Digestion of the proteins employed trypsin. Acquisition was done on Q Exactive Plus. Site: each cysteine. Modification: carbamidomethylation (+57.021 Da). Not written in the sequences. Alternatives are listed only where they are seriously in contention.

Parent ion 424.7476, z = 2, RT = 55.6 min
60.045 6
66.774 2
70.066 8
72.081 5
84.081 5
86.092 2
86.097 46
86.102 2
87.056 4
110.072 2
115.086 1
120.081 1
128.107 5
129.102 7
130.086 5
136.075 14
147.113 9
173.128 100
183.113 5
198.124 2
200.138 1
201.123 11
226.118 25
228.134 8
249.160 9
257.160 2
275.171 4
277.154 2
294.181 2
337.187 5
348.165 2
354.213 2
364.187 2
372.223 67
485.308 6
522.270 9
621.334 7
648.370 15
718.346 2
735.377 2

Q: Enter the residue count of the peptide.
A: Peptide length = 7 residues.

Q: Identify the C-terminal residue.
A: Lysine (K).

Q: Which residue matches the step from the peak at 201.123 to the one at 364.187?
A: Difference 163.064, in line with tyrosine (Y) (residue mass 163.063).

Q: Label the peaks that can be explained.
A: 147.113 = y1 +K, 275.171 = y2 +Q, 372.223 = y3 +P, 485.308 = y4 +L, 648.370 = y5 +Y, 201.123 = b2 +SI, 364.187 = b3 +Y, 129.102 = y1-H2O, 130.086 = y1-NH3, 257.160 = y2-H2O, 354.213 = y3-H2O, 183.113 = b2-H2O, 60.045 = a1, 173.128 = a2, 198.124 = internal-PQ-CO, 226.118 = internal-PQ, 249.160 = internal-IY-CO, 277.154 = internal-IY, 70.066 = P immonium, 84.081 = K-NH3 immonium, 86.097 = L/I immonium, 136.075 = Y immonium

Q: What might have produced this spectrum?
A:
1. SIYLPQK	confident, 98%